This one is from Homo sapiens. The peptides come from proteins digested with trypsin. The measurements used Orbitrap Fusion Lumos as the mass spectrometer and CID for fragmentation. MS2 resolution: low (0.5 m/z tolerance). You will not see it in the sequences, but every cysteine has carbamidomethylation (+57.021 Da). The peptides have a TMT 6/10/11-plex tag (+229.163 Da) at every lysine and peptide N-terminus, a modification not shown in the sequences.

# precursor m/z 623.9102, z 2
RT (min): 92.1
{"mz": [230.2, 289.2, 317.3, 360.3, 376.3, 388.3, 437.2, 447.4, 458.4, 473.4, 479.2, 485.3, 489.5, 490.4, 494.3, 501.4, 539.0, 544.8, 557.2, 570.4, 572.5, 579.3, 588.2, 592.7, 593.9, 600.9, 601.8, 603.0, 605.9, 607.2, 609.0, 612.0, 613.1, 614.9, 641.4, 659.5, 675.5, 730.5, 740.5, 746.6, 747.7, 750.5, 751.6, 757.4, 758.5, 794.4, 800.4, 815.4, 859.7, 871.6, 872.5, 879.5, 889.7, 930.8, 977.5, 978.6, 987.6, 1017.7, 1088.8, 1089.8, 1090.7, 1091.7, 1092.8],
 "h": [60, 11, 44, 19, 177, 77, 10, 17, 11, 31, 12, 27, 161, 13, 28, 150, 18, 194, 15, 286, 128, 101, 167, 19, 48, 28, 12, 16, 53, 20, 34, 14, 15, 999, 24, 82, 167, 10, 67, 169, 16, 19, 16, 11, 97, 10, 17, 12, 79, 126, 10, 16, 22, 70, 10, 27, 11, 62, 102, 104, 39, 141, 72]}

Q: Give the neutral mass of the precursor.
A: First m/z − 1.00728, then × 2: 1245.806 Da.

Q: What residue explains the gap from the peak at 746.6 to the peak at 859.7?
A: The distance between the peaks is 113.1, which fits the residue mass of leucine or isoleucine (L/I), 113.1.

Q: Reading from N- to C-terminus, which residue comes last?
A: That is lysine (K).

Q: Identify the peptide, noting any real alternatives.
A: SALASVIK
Confidence: near certain
Alternatives: none found

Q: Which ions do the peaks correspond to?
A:
376.3	y1
489.5	y2
675.5	y4
746.6	y5
859.7	y6
930.8	y7
317.3	b1
388.3	b2
501.4	b3
572.5	b4
659.5	b5
758.5	b6
871.6	b7
570.4	y3-H2O
641.4	b5-H2O
740.5	b6-H2O
473.4	a3
614.9	precursor-H2O²⁺
490.4	y2 13C
747.7	y5 13C
872.5	b7 13C

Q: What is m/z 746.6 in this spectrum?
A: The peak at m/z 746.6 comes from y5, that is, the last 5 residues (ASVIK), charge 1+.

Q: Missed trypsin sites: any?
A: No site was missed.